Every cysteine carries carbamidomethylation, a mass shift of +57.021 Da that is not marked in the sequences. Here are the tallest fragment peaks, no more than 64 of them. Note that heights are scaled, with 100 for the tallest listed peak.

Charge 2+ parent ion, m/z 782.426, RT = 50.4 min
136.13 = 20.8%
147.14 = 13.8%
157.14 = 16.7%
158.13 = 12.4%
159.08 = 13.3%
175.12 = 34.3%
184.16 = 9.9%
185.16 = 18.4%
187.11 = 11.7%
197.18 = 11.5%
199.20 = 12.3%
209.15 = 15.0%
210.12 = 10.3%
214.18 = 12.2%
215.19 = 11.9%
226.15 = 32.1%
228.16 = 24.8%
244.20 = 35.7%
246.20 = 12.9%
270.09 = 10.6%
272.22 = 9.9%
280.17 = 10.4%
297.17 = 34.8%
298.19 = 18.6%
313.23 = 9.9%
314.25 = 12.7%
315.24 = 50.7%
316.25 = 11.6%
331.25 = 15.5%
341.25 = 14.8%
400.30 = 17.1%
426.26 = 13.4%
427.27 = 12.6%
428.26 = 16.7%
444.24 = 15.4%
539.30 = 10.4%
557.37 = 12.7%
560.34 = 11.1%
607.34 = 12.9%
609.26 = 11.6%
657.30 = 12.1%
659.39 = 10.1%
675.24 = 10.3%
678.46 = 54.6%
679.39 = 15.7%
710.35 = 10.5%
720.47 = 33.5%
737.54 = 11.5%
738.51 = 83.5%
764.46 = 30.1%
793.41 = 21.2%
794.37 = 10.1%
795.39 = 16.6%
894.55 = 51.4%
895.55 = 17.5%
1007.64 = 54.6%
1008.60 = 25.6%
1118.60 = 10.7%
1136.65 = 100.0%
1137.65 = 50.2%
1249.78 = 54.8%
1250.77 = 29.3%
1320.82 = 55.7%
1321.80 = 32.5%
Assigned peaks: {"imm Y": 136.13, "y1-18": 157.14, "y1": 175.12, "b2-18": 226.15, "b2": 244.20, "b3-18": 297.17, "y3-18": 313.23, "y3-17": 314.25, "b3": 315.24, "y3": 331.25, "a4": 400.30, "y4-18": 426.26, "b4": 428.26, "y4": 444.24, "b5-18": 539.30, "b5": 557.37, "y5": 607.34, "y6": 678.46, "y6 isotope": 679.39, "y7": 793.41, "y7 isotope": 794.37, "y8": 894.55, "y8 isotope": 895.55, "y9": 1007.64, "y9 isotope": 1008.60, "y10": 1136.65, "y10 isotope": 1137.65, "y11": 1249.78, "y11 isotope": 1250.77, "y12": 1320.82, "y12 isotope": 1321.80}
Ranking: {"DKAIELTDAYLGVR": 0.99}
Formula: C69H114N18O23 | Share of listed intensity explained: 64% | Cleavages seen: 11 of 13 | Protein match: EngB-type G domain-containing protein (Tb07.22O10.800, Q57XL1) | Protein positions: 309-322 | Protein's organism: Trypanosoma brucei | Observed mass: 1562.837 Da | Residues the ladder does not order: D1-K2, G12-V13

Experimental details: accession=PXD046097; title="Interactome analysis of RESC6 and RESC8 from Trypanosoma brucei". The biological material was derived from Trypanosoma brucei. Sample conditions: strain: procyclic form 29-13; material: mitochondrial extract; extract: streptavidin pulldown of biotinylated proteins; genotype: RESC8-TurboID, RESC14 RNAi. enzyme=trypsin. MS instrument: Orbitrap Fusion Lumos | fragmentation: HCD. Low-resolution MS/MS; allow 0.5 m/z on fragment masses.